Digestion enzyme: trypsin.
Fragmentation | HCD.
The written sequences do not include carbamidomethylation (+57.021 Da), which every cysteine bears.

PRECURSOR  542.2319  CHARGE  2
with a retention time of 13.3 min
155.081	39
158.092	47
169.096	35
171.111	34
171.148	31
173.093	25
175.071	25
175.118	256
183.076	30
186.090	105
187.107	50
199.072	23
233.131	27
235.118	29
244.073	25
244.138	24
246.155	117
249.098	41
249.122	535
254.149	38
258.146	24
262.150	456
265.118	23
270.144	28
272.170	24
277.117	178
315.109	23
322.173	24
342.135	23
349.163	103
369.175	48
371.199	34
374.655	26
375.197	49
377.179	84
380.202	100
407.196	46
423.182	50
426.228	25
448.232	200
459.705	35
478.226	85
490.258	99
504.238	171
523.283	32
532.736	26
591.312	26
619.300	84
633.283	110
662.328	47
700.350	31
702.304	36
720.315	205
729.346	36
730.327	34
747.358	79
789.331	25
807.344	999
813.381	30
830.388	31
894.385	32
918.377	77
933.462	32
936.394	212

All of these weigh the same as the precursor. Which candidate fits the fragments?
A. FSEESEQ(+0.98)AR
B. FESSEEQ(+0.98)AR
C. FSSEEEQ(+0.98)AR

B = FESSEEQ(+0.98)AR.

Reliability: confident, 99%
Assigned peaks:
  807.344 y7+
  249.122 a2+
  175.118 y1+
  936.394 y8+
  720.315 y6+
  277.117 b2+
  504.238 y4+
  246.155 y2+
  633.283 y5+
  918.377 y8-H2O+
  375.197 y3+
  158.092 y1-NH3+
  702.304 y6-H2O+
  175.071 int(SS)
  789.331 y7-H2O+